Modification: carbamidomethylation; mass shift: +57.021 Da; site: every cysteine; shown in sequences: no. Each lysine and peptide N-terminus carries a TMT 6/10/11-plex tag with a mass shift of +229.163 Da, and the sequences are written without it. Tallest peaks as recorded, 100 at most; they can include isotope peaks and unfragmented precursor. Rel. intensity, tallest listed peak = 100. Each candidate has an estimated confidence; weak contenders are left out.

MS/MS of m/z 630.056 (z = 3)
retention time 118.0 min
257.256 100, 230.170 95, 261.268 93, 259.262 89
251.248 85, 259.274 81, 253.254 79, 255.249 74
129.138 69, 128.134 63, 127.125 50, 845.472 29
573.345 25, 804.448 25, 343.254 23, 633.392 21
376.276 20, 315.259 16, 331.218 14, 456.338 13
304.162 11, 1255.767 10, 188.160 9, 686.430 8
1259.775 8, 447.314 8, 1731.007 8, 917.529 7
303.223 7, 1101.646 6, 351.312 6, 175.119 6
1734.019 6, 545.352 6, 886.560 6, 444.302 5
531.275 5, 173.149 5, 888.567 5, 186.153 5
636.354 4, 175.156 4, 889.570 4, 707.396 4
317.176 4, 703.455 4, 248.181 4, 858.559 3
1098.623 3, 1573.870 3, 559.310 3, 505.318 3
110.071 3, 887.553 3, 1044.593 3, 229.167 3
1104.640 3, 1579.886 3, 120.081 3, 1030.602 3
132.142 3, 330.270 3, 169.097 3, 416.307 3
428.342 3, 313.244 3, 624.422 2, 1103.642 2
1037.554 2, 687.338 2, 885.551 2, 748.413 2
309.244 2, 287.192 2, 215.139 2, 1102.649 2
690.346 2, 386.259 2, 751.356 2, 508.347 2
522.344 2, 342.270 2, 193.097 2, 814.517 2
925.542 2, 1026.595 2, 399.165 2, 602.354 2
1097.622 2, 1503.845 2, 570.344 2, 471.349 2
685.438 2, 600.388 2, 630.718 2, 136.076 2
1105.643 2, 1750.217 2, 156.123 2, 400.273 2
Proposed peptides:
- TIEIKPDWAK (confidence 90%)
Modified residues: only the fixed ones
Monoisotopic mass: 1887.1438 Da
Intensity explained: 32%
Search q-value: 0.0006
Protein match: Stress-induced-phosphoprotein 1 (MGAL_10B006565, A0A8B6HJH3)
Organism: Mytilus galloprovincialis
Order taken from the database: none
Fragment matches:
  127.125 tag reporter
  128.134 tag reporter
  129.138 tag reporter
  230.170 intact tag
  303.223 a1
  331.218 b1
  376.276 y1
  416.307 a2
  444.302 b2
  447.314 y2
  522.344 b5++
  545.352 a3
  573.345 b3
  633.392 y3
  686.430 b4
  748.413 y4
  845.472 y5
  1255.767 b7

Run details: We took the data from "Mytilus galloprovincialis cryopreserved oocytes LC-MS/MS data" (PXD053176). The analysed material came from Mytilus galloprovincialis. Proteins were digested with trypsin. The measurements were made on LTQ Orbitrap Elite.